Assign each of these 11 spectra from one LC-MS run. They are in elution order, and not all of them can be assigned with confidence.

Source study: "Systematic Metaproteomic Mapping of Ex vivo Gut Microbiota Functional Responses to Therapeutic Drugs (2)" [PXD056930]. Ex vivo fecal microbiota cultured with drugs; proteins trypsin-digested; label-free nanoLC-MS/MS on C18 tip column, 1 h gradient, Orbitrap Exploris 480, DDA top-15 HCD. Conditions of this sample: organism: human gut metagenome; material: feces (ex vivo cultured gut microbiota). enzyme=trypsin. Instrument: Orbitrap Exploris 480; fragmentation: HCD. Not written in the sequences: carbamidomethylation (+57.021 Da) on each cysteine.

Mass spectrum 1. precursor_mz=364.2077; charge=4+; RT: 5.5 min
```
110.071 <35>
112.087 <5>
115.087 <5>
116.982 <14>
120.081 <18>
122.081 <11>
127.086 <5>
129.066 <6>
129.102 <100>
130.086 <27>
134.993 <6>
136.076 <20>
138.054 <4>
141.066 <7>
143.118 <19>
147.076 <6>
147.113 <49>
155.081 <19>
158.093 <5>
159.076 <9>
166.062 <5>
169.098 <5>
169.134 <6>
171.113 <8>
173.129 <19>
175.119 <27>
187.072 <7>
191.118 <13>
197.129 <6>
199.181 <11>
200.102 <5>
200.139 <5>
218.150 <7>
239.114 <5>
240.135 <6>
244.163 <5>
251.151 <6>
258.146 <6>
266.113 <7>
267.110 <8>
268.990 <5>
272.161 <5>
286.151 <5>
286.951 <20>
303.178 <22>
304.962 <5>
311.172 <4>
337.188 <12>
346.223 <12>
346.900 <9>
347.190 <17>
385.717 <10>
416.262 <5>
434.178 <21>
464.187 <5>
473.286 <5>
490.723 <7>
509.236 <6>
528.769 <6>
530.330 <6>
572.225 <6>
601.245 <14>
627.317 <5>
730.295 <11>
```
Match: no confident match

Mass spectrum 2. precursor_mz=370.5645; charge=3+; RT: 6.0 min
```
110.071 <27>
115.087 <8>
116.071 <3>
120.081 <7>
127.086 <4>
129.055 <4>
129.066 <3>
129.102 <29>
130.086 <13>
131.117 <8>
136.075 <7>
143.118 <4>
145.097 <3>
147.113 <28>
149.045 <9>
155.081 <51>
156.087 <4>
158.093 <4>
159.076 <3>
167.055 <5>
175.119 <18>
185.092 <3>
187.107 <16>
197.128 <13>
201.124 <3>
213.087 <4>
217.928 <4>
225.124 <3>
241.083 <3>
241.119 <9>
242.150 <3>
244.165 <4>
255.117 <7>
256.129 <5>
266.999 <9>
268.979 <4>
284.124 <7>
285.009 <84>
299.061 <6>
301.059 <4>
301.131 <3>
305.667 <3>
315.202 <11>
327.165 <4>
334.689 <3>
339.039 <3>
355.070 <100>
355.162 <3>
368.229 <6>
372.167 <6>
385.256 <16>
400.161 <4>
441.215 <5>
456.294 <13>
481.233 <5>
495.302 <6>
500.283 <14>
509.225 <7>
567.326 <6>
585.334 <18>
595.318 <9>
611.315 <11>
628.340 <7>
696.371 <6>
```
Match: no peptide assigned

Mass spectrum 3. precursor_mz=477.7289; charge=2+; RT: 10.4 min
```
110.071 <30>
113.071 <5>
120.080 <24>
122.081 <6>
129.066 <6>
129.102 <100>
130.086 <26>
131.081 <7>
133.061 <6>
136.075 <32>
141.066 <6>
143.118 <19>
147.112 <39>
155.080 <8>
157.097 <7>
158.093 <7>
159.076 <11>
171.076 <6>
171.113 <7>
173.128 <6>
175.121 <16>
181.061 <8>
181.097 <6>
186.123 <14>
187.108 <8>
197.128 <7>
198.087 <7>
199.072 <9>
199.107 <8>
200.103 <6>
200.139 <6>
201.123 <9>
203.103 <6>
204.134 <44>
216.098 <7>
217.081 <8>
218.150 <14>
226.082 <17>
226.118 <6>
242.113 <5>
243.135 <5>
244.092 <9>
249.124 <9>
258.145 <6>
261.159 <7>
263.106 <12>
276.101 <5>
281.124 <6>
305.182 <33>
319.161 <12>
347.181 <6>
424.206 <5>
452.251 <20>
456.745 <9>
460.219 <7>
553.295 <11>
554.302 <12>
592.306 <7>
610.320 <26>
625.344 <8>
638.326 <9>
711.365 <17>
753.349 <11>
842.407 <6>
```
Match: ENTGTFTGK, probability 0.99
Modifications: none
Ions assigned: y_1 (147.112); y_2 (204.134); y_3 (305.182); y_4 (452.251); y_5 (553.295); y_6 (610.320); y_7 (711.365); b_2 (244.092); y_1-H2O (129.102); y_1-NH3 (130.086); y_2-H2O (186.123); y_2-NH3 (187.108); y_6-H2O (592.306); y_7-H2O²⁺ (347.181); b_2-H2O (226.082); a_2 (216.098); Imm-F (120.080)

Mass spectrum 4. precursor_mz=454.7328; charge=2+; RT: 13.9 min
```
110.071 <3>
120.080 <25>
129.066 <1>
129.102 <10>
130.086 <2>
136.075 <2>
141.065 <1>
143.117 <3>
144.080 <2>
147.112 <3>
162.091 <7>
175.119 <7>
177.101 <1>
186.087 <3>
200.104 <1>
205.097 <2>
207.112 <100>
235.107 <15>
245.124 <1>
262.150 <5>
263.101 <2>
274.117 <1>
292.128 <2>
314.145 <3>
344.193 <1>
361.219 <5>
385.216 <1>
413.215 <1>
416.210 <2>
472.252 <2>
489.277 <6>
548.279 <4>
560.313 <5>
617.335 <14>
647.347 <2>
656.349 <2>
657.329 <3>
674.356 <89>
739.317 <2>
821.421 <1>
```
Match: SFGGAQVSR, probability 0.99
Modifications: none
Ions assigned: y_1 (175.119); y_2 (262.150); y_3 (361.219); y_4 (489.277); y_5 (560.313); y_6 (617.335); y_7 (674.356); y_8 (821.421); b_2 (235.107); b_3 (292.128); y_2-NH3 (245.124); y_3-NH3 (344.193); y_4-NH3 (472.252); y_7-H2O (656.349); y_7-NH3 (657.329); b_3-H2O (274.117); a_2 (207.112); int(GA) (129.066); int(FG-CO) (177.101); int(GGA) (186.087); int(AQ) (200.104); int(FG) (205.097); int(GGAQ) (314.145); Imm-F (120.080)

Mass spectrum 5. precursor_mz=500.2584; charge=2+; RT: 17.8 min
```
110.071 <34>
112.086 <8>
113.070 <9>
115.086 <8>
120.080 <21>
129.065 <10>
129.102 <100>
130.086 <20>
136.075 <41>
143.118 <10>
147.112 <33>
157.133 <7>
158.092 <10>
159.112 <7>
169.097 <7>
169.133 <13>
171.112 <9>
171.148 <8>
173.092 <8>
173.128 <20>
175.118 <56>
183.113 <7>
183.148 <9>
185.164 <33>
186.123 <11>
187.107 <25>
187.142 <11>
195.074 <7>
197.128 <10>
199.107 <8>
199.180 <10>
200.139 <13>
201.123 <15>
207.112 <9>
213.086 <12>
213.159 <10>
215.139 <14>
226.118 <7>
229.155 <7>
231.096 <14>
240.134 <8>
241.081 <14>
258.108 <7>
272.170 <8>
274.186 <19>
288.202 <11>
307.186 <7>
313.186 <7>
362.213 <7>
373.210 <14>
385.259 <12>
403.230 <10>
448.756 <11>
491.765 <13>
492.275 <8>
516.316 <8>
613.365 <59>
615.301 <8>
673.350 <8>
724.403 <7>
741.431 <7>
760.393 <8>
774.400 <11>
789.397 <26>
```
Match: QEPELEVR, probability 0.50; alternatively QEEPLEVR, probability 0.30
Two adjacent residues could be the other way round.
Ions assigned, assuming the first: y_1 (175.118); y_2 (274.186); y_3 (403.230); y_4 (516.316); b_2 (258.108); y_1-NH3 (158.092); y_6-H2O (724.403); b_2-NH3 (241.081); Imm-R-NH3 (112.086)

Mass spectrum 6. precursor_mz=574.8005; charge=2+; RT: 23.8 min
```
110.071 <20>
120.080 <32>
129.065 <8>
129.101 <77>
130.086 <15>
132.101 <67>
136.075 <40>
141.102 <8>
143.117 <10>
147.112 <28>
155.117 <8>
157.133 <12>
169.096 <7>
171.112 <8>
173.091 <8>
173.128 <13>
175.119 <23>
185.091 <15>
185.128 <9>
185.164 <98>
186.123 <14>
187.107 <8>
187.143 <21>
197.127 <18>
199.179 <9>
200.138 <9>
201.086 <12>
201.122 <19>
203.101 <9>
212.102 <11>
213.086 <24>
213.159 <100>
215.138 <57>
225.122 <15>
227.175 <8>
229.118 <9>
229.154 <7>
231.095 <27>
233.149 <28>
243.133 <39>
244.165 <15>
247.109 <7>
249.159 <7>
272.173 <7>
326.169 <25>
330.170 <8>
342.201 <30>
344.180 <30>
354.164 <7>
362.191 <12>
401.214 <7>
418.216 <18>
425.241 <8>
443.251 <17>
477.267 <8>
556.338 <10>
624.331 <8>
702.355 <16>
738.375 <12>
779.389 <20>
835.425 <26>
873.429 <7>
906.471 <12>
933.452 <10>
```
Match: ELAPNFTQTK, probability 0.95
Modifications: none
Ions assigned: y_1 (147.112); y_4 (477.267); y_5 (624.331); y_6 (738.375); y_7 (835.425); y_7²⁺ (418.216); y_8 (906.471); b_2 (243.133); y_1-H2O (129.101); y_1-NH3 (130.086); b_2-H2O (225.122); a_2 (215.138); Imm-F (120.080)

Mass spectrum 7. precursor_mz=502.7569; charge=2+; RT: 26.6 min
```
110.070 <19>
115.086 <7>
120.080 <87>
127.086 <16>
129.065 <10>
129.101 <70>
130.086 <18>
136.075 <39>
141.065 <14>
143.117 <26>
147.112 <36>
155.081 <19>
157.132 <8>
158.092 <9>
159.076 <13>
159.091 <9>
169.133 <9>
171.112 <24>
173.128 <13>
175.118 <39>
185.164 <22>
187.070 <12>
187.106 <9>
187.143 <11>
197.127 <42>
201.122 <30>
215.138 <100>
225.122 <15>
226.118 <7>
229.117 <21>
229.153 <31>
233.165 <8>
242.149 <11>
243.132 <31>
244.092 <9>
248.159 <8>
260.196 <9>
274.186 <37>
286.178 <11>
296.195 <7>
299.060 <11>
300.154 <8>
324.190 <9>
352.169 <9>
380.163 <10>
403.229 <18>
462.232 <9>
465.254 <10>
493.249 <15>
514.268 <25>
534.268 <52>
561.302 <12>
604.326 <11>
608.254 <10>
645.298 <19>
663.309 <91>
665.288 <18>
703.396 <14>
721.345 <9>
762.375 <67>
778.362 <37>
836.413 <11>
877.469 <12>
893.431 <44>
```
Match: unknown

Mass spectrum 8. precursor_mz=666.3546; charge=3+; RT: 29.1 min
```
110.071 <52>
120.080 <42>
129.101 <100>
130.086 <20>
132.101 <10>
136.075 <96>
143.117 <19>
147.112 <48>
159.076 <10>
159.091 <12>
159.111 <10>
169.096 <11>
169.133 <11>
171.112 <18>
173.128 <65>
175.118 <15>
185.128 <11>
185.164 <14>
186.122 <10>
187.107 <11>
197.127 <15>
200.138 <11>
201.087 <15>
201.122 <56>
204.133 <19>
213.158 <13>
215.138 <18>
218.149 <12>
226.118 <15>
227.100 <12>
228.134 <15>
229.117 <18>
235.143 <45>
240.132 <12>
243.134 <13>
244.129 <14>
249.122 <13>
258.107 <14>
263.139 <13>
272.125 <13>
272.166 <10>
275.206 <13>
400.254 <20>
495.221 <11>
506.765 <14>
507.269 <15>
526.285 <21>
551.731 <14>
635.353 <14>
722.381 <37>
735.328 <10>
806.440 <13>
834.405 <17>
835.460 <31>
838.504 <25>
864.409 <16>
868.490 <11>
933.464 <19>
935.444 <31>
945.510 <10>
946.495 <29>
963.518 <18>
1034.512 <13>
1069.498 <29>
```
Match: TVEKDGYAAVQLGFQDKK, probability 0.90
Modifications: none
Ions assigned: y_1 (147.112); y_2 (275.206); y_6 (722.381); y_7 (835.460); y_8 (963.518); b_2 (201.122); b_8 (864.409); b_9 (935.444); b_10 (1034.512); y_1-H2O (129.101); y_1-NH3 (130.086); y_3-NH3²⁺ (187.107); y_8-H2O (945.510); y_8-NH3 (946.495); a_2 (173.128); Imm-F (120.080); Imm-Y (136.075)

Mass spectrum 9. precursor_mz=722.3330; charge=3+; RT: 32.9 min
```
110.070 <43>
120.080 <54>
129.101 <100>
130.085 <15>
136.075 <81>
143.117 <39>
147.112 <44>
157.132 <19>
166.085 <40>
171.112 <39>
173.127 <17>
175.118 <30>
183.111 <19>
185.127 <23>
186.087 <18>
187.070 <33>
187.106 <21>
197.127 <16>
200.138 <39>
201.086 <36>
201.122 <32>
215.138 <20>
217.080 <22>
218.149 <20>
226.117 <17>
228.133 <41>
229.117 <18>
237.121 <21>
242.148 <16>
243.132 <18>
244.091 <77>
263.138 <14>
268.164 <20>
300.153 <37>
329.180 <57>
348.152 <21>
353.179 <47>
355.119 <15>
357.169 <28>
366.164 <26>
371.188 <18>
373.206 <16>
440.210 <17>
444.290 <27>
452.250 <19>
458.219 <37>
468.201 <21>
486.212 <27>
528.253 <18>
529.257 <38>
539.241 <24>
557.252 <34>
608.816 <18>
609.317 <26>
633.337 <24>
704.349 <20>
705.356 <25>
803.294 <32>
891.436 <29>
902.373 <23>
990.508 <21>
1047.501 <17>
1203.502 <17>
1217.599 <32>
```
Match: AHGYVCDVTDEDAVNAMVAK, probability 0.85
Modifications: only the fixed ones
Ions assigned: y_1 (147.112); y_2 (218.149); y_6 (633.337); y_10 (1047.501); b_5 (528.253); b_8 (902.373); y_1-H2O (129.101); y_1-NH3 (130.085); y_2-H2O (200.138); y_2-NH3 (201.122); Imm-H (110.070); Imm-Y (136.075)

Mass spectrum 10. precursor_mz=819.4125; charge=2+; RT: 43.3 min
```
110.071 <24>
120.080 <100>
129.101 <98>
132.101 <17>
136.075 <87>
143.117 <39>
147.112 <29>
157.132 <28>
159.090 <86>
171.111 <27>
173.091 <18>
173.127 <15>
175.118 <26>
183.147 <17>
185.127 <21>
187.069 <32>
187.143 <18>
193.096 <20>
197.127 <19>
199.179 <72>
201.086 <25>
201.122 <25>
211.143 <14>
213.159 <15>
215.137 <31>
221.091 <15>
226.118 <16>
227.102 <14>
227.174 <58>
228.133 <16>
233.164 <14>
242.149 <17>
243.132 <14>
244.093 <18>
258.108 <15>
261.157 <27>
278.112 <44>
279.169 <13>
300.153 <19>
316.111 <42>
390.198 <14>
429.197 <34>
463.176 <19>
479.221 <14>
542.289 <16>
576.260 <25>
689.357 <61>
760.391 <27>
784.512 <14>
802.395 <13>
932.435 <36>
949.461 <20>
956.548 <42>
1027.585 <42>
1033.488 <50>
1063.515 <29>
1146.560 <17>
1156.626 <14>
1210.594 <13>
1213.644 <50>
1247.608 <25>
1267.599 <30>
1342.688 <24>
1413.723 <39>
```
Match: unidentified

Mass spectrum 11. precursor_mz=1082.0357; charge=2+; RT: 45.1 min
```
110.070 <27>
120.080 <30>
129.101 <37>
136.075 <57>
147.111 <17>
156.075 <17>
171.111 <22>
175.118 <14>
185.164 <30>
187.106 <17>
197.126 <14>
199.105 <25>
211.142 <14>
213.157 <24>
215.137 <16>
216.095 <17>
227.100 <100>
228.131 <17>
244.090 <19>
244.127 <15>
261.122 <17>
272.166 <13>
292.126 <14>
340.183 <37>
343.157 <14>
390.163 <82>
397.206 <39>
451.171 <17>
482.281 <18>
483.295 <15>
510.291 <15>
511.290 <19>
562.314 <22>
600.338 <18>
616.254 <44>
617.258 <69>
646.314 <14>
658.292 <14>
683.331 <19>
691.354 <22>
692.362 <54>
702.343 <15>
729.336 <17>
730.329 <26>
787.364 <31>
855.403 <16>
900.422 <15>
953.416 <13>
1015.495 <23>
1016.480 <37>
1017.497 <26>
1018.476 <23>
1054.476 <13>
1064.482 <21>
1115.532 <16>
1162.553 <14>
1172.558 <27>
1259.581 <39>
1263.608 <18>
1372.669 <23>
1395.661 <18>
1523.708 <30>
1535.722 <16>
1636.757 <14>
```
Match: INDPTVEMTFSVNDSPLAGR, probability 0.40
Ions assigned: y_1 (175.118); y_6 (600.338); y_10 (1015.495); y_11 (1162.553); y_12 (1263.608); y_14 (1523.708); b_2 (228.131); b_3 (343.157); b_8 (900.422); y_19-H2O²⁺ (1016.480); Imm-F (120.080)